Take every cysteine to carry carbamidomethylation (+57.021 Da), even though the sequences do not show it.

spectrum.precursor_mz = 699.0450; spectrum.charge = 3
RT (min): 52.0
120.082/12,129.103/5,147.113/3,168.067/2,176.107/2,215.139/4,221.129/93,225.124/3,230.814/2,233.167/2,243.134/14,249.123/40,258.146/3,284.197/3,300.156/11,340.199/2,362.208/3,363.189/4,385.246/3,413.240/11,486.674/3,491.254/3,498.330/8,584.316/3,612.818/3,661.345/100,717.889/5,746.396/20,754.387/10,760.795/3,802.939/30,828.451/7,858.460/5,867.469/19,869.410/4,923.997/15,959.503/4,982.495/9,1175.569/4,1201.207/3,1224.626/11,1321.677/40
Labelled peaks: 147.113 [y1+ +K]; 363.189 [y3+ +SE]; 754.387 [y6+ +FLM]; 869.410 [y7+ +D]; 982.495 [y8+ +L]; 584.316 [y10++ +GK]; 1224.626 [y11+ +G]; 612.818 [y11++]; 1321.677 [y12+ +P]; 717.889 [y13++ +L]; 746.396 [y14++ +G]; 802.939 [y15++ +L]; 867.469 [y16++ +E]; 923.997 [y17++ +I]; 249.123 [b2+ +TF]; 362.208 [b3+ +I]; 491.254 [b4+ +E]; 661.345 [b6+ +LG]; 129.103 [y1-H2O+]; 258.146 [y2-H2O+]; 858.460 [b16-NH3++]; 221.129 [a2+]; 215.139 [int IE-CO]; 225.124 [int IE-H2O]; 243.134 [int IE]; 284.197 [int LGL]; 300.156 [int ELG]; 340.199 [int PGGK]; 413.240 [int IELG]; 120.082 [F immonium]
Assignment: TFIELGLPGGKLDFLMSEK (99%)
Formula: C97H155N21O28S | Monoisotopic mass: 2094.1071 Da | Intensity explained: 92% | Taxon: Homo sapiens | Precursor neutral mass: 2094.113 Da

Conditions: Species of origin: Homo sapiens. Proteins were proteolysed with trypsin. The spectra were recorded with HCD fragmentation.